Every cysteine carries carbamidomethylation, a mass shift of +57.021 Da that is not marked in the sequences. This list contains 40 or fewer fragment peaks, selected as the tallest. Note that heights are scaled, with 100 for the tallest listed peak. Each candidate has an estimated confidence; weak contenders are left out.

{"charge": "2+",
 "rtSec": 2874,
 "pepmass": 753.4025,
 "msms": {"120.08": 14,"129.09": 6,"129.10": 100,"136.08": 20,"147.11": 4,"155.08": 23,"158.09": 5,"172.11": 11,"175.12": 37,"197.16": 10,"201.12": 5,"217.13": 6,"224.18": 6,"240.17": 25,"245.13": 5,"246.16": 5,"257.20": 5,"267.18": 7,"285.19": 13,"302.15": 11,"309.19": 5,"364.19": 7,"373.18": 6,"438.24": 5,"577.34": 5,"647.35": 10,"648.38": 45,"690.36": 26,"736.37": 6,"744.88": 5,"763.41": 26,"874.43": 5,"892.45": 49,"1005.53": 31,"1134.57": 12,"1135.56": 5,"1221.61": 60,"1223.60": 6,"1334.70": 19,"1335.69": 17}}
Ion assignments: {"y1 +R": 175.12, "y2 +A": 246.16, "y5 +AFL": 577.34, "y6 +A": 648.38, "y7 +D": 763.41, "y8 +E": 892.45, "y9 +I": 1005.53, "y10 +E": 1134.57, "y11 +S": 1221.61, "y12 +I": 1334.70, "b1 +(+43.01)-K": 172.11, "b2 +I": 285.19, "y1-NH3": 158.09, "b2-H2O": 267.18, "a2": 257.20, "p-NH3^2+": 744.88, "internal-IS": 201.12, "immonium F": 120.08}
Peptide: (+43.01)-KISEIEDAAFLAR (confidence 99%)
PTMs: carbamylation on the N-terminus | Theoretical neutral mass: 1504.7886 Da | Bonds covered: 10 of 12 | Source protein: Erlin-2 (ERLIN2, O94905) | Residues: 241-253 | Taxon: Homo sapiens | Measured neutral mass: 1504.790 Da | Residues whose order the peaks leave open: A9-L11

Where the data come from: Taxonomy: Homo sapiens. Sample details: material: lung tissue; clinical group: lung squamous cell carcinoma tumor; method: label-free LC-MS/MS, Q Exactive, basic reversed-phase fractionation; fraction: bRPLC fraction 01. Protease used: trypsin. Fragmentation by HCD.